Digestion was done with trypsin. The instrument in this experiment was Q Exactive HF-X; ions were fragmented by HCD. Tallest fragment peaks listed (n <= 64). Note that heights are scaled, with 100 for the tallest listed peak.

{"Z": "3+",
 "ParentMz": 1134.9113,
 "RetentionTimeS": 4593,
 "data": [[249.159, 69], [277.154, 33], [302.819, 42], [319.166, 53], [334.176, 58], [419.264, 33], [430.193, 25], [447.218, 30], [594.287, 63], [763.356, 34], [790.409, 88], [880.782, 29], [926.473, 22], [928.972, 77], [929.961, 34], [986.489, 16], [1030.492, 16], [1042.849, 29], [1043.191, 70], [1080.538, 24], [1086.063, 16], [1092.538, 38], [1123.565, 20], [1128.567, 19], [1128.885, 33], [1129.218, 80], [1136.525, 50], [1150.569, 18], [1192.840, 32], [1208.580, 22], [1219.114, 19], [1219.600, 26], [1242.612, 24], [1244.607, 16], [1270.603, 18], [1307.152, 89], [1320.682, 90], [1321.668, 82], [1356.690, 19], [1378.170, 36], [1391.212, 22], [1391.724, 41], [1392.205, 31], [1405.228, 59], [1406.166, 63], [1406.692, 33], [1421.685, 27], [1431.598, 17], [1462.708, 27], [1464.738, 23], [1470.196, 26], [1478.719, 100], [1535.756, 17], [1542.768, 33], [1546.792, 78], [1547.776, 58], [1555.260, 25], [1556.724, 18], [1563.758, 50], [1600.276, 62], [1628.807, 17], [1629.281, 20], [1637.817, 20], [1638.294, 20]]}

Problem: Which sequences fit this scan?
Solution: YLGINSDGLVVGRSDAIGPREQWEPVFQDGK - confident

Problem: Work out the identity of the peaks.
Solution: y3 = 319.17, y4 = 447.22, y5 = 594.29, y7 = 790.41, y16(2+) = 928.97, y17(2+) = 986.49, y24(2+) = 1320.68, y25(2+) = 1378.17, y26(2+) = 1421.69, y27(2+) = 1478.72, y29(2+) = 1563.76, y29(3+) = 1042.85, b2 = 277.15, b3 = 334.18, b7 = 763.36, b15 = 1546.79, b23(2+) = 1242.61, b24(2+) = 1307.15, b26(2+) = 1405.23, b28(2+) = 1542.77, b29(2+) = 1600.28, b30(2+) = 1628.81, y4-17 = 430.19, y27-17(2+) = 1470.20, y29-17(2+) = 1555.26, a2 = 249.16, parent-18(3+) = 1128.89, parent-17(3+) = 1129.22, y29(3+) isotope = 1043.19